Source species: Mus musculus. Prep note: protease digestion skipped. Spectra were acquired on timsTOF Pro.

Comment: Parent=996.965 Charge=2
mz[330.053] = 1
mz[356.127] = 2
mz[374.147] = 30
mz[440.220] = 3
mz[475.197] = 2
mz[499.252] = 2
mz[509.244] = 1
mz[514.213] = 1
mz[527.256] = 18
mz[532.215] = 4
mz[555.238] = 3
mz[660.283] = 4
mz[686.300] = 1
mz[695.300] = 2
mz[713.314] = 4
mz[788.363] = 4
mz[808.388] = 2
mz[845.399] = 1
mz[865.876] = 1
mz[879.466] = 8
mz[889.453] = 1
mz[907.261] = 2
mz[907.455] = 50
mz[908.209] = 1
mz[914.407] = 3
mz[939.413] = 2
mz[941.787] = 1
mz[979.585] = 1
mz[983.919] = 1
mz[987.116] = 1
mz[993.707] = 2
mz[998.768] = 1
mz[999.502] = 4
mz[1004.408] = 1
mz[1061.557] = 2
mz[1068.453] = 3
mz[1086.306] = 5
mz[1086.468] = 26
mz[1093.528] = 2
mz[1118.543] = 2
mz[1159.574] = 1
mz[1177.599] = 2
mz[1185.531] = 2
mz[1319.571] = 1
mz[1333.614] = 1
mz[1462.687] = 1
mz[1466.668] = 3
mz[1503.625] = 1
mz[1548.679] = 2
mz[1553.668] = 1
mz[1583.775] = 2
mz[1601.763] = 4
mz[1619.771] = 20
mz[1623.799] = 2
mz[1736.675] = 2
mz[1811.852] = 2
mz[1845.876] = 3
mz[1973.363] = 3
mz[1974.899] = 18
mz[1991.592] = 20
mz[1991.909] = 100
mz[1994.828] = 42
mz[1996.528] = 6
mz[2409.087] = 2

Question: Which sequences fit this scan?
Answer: DRPASPPSVPGGSQQGTPEE 99%

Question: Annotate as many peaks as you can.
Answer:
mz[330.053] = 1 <?>
mz[356.127] = 2 <?>
mz[374.147] = 30 <y3>
mz[440.220] = 3 <b4>
mz[475.197] = 2 <y4>
mz[499.252] = 2 <?>
mz[509.244] = 1 <b5-H2O>
mz[514.213] = 1 <y5-H2O>
mz[527.256] = 18 <b5>
mz[532.215] = 4 <y5>
mz[555.238] = 3 <?>
mz[660.283] = 4 <y6>
mz[686.300] = 1 <?>
mz[695.300] = 2 <?>
mz[713.314] = 4 <?>
mz[788.363] = 4 <?>
mz[808.388] = 2 <b8>
mz[845.399] = 1 <?>
mz[865.876] = 1 <?>
mz[879.466] = 8 <a9>
mz[889.453] = 1 <b9-H2O>
mz[907.261] = 2 <?>
mz[907.455] = 50 <b9>
mz[908.209] = 1 <?>
mz[914.407] = 3 <?>
mz[939.413] = 2 <?>
mz[941.787] = 1 <?>
mz[979.585] = 1 <?>
mz[983.919] = 1 <?>
mz[987.116] = 1 <?>
mz[993.707] = 2 <?>
mz[998.768] = 1 <?>
mz[999.502] = 4 <?>
mz[1004.408] = 1 <?>
mz[1061.557] = 2 <b11>
mz[1068.453] = 3 <y11-H2O>
mz[1086.306] = 5 <?>
mz[1086.468] = 26 <y11>
mz[1093.528] = 2 <?>
mz[1118.543] = 2 <b12>
mz[1159.574] = 1 <?>
mz[1177.599] = 2 <?>
mz[1185.531] = 2 <y12>
mz[1319.571] = 1 <?>
mz[1333.614] = 1 <?>
mz[1462.687] = 1 <?>
mz[1466.668] = 3 <y15>
mz[1503.625] = 1 <?>
mz[1548.679] = 2 <?>
mz[1553.668] = 1 <y16>
mz[1583.775] = 2 <?>
mz[1601.763] = 4 <b17-H2O>
mz[1619.771] = 20 <b17>
mz[1623.799] = 2 <?>
mz[1736.675] = 2 <?>
mz[1811.852] = 2 <?>
mz[1845.876] = 3 <b19>
mz[1973.363] = 3 <?>
mz[1974.899] = 18 <?>
mz[1991.592] = 20 <?>
mz[1991.909] = 100 <?>
mz[1994.828] = 42 <?>
mz[1996.528] = 6 <?>
mz[2409.087] = 2 <?>